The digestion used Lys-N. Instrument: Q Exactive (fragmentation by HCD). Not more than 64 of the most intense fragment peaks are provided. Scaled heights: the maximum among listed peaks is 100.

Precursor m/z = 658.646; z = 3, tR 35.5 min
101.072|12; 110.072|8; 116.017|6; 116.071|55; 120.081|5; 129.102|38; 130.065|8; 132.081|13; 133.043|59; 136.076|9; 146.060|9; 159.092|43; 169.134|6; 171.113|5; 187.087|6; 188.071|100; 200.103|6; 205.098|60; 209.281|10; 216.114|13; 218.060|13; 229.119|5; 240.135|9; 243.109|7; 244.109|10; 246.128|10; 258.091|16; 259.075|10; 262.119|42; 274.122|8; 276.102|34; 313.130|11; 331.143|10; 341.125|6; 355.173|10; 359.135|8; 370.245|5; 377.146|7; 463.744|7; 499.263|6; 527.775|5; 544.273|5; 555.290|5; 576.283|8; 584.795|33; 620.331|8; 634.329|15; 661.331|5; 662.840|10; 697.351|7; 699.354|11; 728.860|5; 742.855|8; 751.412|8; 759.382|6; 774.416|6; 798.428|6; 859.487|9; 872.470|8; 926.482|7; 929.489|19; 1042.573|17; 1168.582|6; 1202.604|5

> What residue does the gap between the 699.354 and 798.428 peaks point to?
Spacing 99.074 -> valine (V), residue mass 99.068.

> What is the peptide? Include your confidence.
1. KNARNDVQAGNVGC(cam)IDGW - 99%

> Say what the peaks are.
| m/z | ion |
|---|---|
| 101.072 | Imm-Q |
| 133.043 | Imm-C(cam) |
| 159.092 | Imm-W |
| 187.087 | y1-H2O+ |
| 205.098 | y1+ |
| 243.109 | internal AGN |
| 244.109 | y2-H2O+ |
| 262.119 | y2+ |
| 331.143 | internal GC(cam)I |
| 359.135 | y3-H2O+ |
| 377.146 | y3+ |
| 463.744 | b8++ |
| 499.263 | b9++ |
| 527.775 | b10++ |
| 576.283 | b11-NH3++ |
| 584.795 | b11++ |
| 634.329 | b12++ |
| 662.840 | b13++ |
| 699.354 | b6+ |
| 742.855 | b14++ |
| 798.428 | b7+ |
| 926.482 | b8+ |
| 1168.582 | b11+ |
Apparently also in the isolation window: KQIC(cam)QTIGLC(cam)P/2 at m/z 659.34, with y1+ 116.071, y2+ 276.102, b3+ 370.245, b6+ 759.382, b7+ 872.470, b8+ 929.489, b9+ 1042.573, b10+ 1202.604